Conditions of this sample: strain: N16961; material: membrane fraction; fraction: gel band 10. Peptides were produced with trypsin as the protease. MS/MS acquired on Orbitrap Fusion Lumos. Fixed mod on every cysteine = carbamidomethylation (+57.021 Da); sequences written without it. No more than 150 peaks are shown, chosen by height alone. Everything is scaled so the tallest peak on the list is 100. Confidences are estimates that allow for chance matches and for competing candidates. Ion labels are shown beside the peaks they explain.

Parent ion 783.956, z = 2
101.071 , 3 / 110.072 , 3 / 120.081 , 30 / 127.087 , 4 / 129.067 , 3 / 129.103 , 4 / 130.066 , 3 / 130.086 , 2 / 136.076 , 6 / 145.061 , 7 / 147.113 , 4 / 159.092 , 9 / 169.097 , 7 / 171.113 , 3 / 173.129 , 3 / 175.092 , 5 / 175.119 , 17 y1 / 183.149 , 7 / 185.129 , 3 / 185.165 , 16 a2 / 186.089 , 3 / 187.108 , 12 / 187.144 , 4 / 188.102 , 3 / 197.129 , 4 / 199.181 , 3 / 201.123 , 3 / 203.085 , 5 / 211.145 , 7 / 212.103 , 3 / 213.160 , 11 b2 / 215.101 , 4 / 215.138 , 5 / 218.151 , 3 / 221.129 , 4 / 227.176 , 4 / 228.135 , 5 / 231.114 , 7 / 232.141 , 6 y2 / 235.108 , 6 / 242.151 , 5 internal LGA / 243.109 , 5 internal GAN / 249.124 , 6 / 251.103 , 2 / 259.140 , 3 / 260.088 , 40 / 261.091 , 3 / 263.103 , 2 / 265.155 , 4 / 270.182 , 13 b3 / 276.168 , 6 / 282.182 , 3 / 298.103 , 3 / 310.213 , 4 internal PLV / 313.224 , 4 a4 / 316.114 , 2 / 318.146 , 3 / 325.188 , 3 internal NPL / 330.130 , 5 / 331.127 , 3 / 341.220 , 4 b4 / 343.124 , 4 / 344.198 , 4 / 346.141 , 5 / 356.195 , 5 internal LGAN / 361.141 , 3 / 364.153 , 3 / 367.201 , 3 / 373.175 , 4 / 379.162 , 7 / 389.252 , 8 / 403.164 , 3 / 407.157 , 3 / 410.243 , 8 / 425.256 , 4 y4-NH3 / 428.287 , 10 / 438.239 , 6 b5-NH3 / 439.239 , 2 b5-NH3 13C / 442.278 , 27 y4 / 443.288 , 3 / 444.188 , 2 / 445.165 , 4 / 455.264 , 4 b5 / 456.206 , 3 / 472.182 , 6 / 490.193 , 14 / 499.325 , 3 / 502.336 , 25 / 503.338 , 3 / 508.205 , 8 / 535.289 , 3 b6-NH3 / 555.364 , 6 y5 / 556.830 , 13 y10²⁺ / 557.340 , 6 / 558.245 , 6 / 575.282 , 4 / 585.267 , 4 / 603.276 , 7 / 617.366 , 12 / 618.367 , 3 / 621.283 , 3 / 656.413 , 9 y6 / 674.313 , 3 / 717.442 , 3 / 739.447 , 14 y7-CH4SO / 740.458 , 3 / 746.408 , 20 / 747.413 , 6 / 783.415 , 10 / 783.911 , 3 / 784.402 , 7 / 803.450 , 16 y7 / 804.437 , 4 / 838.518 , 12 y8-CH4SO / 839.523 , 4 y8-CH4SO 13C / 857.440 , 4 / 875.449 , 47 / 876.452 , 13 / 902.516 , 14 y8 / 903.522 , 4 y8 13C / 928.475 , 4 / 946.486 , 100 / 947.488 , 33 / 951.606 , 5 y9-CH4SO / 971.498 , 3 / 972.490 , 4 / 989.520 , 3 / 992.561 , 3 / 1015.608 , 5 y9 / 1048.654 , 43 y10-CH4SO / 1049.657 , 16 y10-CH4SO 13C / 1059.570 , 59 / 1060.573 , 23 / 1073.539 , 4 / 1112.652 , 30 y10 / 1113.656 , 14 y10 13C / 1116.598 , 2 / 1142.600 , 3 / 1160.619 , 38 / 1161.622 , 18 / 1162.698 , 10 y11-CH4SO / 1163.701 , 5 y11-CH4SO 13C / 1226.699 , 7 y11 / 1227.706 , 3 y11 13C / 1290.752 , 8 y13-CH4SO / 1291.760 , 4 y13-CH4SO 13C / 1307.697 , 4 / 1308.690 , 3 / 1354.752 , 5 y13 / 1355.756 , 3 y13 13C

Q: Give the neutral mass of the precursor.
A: 1565.897 Da, calculated as (m/z − 1.00728) × 2.

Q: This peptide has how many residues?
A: The peptide has 15 residues.

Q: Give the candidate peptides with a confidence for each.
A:
1. VLGANPLVM(ox)TLPIGR [99%]

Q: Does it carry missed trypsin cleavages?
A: None were missed.

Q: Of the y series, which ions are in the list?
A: y1, y2, y4, y5, y6, y7, y8, y9, y10, y11 and y13.

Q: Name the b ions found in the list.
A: b2, b3, b4 and b5.